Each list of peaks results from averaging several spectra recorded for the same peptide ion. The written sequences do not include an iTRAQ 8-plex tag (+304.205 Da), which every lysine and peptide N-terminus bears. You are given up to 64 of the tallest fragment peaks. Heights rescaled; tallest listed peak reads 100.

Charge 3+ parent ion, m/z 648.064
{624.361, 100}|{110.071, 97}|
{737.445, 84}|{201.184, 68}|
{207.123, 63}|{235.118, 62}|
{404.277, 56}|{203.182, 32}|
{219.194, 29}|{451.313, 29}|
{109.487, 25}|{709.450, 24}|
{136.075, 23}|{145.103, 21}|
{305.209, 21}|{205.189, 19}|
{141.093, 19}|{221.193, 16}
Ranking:
1. VYGLPHFILFK (90%)
Modified residues: only the fixed ones | Matched intensity: 71% | Bond coverage: 4 of 10 | Protein: Thioredoxin X, chloroplastic (ATHX, Q8LD49) | Residues the ladder does not order: Y2-G3, P5-F10
Explained peaks: 451.313 is y(1) +K, 404.277 is b(1) +V, 624.361 is b(3) +YG, 737.445 is b(4) +L, 709.450 is a(4), 207.123 is internal PH-28, 235.118 is internal PH, 110.071 is Imm-H, 136.075 is Imm-Y, 305.209 is cleaved tag

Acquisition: Origin (species): Arabidopsis thaliana. Fragmented using HCD.